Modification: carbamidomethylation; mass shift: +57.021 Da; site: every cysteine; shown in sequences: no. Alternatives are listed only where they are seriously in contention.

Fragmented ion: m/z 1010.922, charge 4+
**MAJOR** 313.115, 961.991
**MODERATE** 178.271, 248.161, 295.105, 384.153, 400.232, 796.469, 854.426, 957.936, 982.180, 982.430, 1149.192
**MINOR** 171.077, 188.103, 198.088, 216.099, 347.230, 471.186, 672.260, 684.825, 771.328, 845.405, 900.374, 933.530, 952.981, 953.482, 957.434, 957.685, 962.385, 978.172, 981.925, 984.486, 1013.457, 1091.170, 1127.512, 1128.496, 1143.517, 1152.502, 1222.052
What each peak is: no ion series assigned
Best hit: no confident match
Observed mass: 4039.659 Da

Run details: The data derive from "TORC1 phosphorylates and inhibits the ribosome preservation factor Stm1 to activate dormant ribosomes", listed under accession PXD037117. The study's record names Saccharomyces cerevisiae and Homo sapiens. Conditions of this sample: extract: phosphopeptides (Fe(III)-IMAC enrichment). The instrument used was Orbitrap Fusion Lumos.